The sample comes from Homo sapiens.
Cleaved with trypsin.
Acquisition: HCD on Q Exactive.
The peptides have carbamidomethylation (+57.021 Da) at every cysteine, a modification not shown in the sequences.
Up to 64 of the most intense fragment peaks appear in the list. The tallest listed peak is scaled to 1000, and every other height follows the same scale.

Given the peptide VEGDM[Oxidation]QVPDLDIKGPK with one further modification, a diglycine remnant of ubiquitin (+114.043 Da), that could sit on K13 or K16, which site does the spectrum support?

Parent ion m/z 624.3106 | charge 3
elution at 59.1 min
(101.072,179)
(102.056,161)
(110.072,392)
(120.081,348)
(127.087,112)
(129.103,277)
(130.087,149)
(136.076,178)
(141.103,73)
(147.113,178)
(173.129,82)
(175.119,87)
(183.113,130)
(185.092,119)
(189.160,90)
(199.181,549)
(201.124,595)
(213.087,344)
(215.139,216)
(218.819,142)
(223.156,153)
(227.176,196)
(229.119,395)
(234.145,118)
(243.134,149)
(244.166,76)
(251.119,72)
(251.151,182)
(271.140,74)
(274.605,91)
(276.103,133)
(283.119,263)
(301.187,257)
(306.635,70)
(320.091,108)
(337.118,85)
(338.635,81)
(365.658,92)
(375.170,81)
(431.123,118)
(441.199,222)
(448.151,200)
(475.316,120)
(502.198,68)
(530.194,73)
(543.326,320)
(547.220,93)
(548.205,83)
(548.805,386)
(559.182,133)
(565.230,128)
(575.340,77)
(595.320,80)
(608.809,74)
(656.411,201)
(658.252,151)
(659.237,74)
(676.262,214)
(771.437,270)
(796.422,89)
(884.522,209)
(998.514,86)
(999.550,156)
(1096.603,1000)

Ion(s) y(1) at 147.113, y(2) at 244.166 and y(3) at 301.187: match for K13, no match for K16. The site turns out to be K13: VEGDM[Oxidation]QVPDLDIK[GG]GPK.

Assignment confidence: 99%
Peaks accounted for: immonium Q at 101.07; immonium E at 102.06; y(1)-H2O at 129.10; y(1)-NH3 at 130.09; y(1) at 147.11; internal PD-CO at 185.09; a(2) at 201.12; internal PD at 213.09; b(2) at 229.12; y(2) at 244.17; internal M[Oxidation]Q at 276.10; y(3) at 301.19; internal GDM[Oxidation] at 320.09; internal M[Oxidation]QV at 375.17; internal PDLD at 441.20; internal GDM[Oxidation]Q at 448.15; b(5)-H2O at 530.19; y(4) at 543.33; b(5) at 548.21; y(9)^2 at 548.81; y(5) at 656.41; b(6)-H2O at 658.25; b(6)-NH3 at 659.24; b(6) at 676.26; y(6) at 771.44; internal PDLDIK[GG] at 796.42; y(7) at 884.52; y(8) at 999.55; y(9) at 1096.60